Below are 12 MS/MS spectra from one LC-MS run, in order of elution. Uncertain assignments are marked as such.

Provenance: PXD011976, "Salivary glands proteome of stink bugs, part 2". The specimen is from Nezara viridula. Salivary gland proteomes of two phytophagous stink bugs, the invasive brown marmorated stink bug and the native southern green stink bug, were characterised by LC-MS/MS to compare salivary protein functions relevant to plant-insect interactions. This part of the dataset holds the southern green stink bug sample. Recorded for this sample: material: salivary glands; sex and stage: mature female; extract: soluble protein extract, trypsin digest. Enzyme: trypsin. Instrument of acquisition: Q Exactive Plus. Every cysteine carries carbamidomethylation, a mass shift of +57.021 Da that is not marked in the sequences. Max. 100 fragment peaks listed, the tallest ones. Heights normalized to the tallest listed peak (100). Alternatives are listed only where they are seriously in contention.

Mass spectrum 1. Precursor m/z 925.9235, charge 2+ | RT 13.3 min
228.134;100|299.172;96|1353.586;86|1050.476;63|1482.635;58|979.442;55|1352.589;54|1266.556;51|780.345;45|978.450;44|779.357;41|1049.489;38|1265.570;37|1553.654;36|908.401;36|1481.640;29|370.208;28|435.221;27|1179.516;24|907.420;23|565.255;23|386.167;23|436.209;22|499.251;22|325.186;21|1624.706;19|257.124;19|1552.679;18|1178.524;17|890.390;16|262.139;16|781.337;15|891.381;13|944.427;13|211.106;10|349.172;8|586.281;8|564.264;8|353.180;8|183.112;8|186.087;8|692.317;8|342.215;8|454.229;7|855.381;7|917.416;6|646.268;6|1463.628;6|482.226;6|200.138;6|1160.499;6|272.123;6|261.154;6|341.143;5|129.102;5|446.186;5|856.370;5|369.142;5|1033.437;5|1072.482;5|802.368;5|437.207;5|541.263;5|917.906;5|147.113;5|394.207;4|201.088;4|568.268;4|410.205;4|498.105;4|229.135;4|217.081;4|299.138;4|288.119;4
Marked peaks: none
Top candidate: none found

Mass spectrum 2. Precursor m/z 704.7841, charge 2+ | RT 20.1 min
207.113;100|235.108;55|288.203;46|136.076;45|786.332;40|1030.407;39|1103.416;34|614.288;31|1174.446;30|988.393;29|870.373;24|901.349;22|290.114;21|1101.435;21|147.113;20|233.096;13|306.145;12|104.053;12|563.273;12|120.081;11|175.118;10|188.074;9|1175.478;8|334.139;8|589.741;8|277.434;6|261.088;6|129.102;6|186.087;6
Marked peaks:
Y immonium	136.076
y1	175.118
b3-H2O	290.114
y7	870.373
y8	1030.407
y9	1101.435
Top candidate: GSYACSCVEGYR
ID confidence: 0.90
Molecular formula: C57H85N17O21S2; Theoretical neutral mass: 1407.5547 Da; Cleavages seen: 4 of 11; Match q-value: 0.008; Organism: Nezara viridula

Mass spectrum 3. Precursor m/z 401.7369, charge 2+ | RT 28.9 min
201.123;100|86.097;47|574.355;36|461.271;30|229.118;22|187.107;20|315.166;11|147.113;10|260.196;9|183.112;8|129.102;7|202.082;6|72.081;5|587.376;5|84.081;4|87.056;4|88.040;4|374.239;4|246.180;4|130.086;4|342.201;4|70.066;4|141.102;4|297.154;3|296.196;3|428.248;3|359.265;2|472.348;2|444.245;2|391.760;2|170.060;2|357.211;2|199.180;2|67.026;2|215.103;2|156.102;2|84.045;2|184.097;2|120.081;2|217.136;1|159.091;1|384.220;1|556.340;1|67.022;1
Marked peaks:
K-NH3 immonium	84.081
L/I immonium	86.097
N immonium	87.056
a1	88.040
y1-H2O	129.102
y1-NH3	130.086
y1	147.113
a2	201.123
int(SN)	202.082
b2	229.118
y2	260.196
int(ISN-H2O)	297.154
int(ISN)	315.166
b3	342.201
y3-NH3	357.211
y3	374.239
int(LISN)	428.248
y4-NH3	444.245
y4	461.271
y5-H2O	556.340
y5	574.355
Top candidate: DLISNLK
ID confidence: 0.90
Molecular formula: C35H63N9O12; Theoretical neutral mass: 801.4596 Da; Cleavages seen: 5 of 6; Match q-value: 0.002

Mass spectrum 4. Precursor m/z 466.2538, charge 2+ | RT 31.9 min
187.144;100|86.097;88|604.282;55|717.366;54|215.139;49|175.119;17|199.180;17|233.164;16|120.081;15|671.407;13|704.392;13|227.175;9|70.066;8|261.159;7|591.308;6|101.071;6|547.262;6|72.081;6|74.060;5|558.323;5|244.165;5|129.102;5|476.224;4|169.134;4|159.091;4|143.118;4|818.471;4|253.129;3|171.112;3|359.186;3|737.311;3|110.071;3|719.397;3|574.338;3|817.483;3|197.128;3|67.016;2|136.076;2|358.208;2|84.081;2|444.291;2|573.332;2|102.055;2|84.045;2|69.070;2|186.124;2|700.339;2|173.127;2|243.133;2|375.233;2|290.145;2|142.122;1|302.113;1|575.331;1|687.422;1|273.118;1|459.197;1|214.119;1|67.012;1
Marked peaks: none
Top candidate: unidentified

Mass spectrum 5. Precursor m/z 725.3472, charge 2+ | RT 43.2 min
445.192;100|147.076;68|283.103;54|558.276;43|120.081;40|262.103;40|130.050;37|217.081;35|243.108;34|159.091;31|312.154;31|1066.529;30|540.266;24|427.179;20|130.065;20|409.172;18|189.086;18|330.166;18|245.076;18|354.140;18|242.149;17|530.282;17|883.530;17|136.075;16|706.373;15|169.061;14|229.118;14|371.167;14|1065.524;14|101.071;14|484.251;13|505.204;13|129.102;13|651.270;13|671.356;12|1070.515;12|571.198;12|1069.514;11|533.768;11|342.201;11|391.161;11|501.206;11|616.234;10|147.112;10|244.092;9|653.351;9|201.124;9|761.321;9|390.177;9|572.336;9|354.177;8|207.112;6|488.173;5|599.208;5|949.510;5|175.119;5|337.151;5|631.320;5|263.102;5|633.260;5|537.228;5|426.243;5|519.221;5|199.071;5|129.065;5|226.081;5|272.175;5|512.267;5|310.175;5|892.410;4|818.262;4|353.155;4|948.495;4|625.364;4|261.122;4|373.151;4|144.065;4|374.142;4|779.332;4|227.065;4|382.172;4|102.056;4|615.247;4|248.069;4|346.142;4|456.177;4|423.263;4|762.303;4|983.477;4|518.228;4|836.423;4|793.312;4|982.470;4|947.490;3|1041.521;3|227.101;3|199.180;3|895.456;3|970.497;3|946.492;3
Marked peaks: none
Top candidate: none found

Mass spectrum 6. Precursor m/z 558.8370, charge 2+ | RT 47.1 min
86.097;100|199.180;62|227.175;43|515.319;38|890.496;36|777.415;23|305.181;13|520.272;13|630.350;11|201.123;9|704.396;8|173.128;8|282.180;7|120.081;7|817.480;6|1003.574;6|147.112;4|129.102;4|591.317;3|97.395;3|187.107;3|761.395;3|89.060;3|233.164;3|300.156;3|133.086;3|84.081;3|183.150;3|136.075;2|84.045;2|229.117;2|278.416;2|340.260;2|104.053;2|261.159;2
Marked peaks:
E-H2O immonium	84.045
K-NH3 immonium	84.081
L/I immonium	86.097
M immonium	104.053
y1-H2O	129.102
y1	147.112
a2	199.180
b2	227.175
b3	340.260
y4	520.272
y6	777.415
y7	890.496
y8	1003.574
Top candidate: ILLEKIMEK
ID confidence: 0.65

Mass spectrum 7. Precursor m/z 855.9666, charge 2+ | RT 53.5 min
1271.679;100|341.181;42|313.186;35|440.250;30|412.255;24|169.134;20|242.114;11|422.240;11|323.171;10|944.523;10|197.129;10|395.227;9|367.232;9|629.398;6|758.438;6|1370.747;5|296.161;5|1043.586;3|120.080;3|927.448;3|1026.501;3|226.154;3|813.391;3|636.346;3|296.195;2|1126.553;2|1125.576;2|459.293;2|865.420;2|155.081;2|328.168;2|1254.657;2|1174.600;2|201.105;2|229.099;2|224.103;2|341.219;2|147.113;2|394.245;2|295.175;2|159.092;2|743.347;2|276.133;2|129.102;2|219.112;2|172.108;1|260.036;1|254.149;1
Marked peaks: none
Top candidate: no reliable match

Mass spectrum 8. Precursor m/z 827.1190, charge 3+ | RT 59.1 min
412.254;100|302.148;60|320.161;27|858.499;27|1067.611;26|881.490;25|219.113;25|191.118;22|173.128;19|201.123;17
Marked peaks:
a2	191.118
y2-NH3	201.123
b2	219.113
b3-H2O	302.148
b3	320.161
y4	412.254
Top candidate: AFTVSQMALLLENSHLLAQPPAK
ID confidence: 0.60

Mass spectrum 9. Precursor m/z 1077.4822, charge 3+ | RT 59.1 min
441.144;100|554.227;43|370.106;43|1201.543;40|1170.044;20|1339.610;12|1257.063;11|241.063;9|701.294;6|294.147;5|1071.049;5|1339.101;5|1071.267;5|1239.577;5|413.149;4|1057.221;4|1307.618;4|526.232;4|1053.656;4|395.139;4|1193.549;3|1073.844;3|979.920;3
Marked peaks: none
Top candidate: no confident match

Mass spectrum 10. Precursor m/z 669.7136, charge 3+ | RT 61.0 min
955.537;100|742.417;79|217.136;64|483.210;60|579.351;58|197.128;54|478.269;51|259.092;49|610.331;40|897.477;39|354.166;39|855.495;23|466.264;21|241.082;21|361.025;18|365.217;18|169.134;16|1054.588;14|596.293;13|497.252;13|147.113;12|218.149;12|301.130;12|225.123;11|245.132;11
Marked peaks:
y1	147.113
a2	217.136
b2	245.132
y3	365.217
y9^2	478.269
int(PVWN)	497.252
int(PVWNL)	610.331
y9	955.537
y10	1054.588
Top candidate: MLPVWNLVVPTVVHGAFK
ID confidence: 0.85
Molecular formula: C97H151N23O21S; Theoretical neutral mass: 2006.1176 Da; Cleavages seen: 5 of 17; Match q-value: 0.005; Organism: Nezara viridula

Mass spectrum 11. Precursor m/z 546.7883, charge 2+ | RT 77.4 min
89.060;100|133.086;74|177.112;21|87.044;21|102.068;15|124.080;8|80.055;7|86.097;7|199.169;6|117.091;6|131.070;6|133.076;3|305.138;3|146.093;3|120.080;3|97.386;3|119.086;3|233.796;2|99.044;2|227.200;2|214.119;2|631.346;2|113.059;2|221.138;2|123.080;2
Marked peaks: none
Top candidate: no confident match

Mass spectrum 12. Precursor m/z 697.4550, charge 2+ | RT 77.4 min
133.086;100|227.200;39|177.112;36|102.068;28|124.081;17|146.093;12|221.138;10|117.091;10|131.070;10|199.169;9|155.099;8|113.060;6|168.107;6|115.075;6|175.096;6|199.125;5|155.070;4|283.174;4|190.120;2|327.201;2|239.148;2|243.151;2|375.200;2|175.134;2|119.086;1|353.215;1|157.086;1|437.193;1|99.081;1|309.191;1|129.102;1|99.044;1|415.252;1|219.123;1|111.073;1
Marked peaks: none
Top candidate: unassigned